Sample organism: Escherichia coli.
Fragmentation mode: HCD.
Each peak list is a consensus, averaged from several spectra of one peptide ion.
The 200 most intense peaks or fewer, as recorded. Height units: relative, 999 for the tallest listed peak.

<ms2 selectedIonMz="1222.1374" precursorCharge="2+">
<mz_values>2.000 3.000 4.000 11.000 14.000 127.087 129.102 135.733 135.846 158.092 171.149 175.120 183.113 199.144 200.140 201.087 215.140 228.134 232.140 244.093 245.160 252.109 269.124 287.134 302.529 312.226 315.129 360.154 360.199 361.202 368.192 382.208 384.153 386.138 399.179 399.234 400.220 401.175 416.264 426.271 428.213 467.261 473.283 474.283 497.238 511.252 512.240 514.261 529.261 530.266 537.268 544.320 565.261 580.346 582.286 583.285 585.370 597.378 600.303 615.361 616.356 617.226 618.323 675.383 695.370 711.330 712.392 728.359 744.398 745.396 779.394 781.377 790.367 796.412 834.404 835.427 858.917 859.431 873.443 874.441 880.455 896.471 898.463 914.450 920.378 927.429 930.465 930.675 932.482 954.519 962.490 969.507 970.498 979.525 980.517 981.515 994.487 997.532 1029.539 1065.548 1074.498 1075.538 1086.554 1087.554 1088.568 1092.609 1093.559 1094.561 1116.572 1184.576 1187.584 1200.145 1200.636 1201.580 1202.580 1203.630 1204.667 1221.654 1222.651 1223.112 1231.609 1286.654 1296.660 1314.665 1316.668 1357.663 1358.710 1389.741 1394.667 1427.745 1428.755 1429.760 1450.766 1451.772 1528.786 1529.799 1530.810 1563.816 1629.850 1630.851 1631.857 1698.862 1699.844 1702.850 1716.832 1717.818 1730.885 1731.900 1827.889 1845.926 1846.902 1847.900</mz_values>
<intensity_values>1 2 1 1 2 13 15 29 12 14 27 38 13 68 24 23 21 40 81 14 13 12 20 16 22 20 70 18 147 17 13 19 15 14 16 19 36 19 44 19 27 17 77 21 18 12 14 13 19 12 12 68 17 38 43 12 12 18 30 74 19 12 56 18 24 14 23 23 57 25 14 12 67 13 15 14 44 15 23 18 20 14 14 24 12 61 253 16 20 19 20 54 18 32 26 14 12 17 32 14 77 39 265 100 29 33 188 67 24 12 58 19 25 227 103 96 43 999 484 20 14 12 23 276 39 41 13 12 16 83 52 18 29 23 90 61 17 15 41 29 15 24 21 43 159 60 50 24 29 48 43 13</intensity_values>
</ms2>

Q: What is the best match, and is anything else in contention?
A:
1. VVINK[Carboxy]DTTTIIDGVGEEAAIQGR [99%]

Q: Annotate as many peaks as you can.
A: 175.120: y1, 232.140: y2, 360.199: y3, 473.283: y4, 544.320: y5, 615.361: y6, 744.398: y7, 873.443: y8, 930.465: y9, 1029.539: y10, 1086.554: y11, 1201.580: y12, 1314.665: y13, 1427.745: y14, 1528.786: y15, 1629.850: y16, 1730.885: y17, 1845.926: y18, 199.144: b2, 312.226: b3, 426.271: b4, 158.092: y1-17, 1296.660: y13-18, 1827.889: y18-18, 914.450: y18-18^2+, 580.346: b5-18, 695.370: b6-18, 796.412: b7-18, 898.463: b8-17, 171.149: a2, 200.140: int(IN-28), 201.087: int(EA), 215.140: int(TI), 228.134: int(IN), 287.134: int(NK[Carboxy]), 400.220: int(INK[Carboxy]), 361.202: y3 isotope, 474.283: y4 isotope, 616.356: y6 isotope, 745.396: y7 isotope, 874.441: y8 isotope, 1087.554: y11 isotope, 1088.568: y11 2nd isotope, 1202.580: y12 isotope, 1428.755: y14 isotope, 1429.760: y14 2nd isotope, 1529.799: y15 isotope, 1530.810: y15 2nd isotope, 1630.851: y16 isotope, 1631.857: y16 2nd isotope, 1731.900: y17 isotope, 1846.902: y18 isotope, 1847.900: y18 2nd isotope

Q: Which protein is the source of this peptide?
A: Chaperonin GroEL (groEL, P0A6F5), residues 323 to 345.

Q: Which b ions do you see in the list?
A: b2, b3 and b4.

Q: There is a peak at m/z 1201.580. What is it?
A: The ion at m/z 1201.580 is y12, corresponding to the last 12 residues (DGVGEEAAIQGR), charge 1+.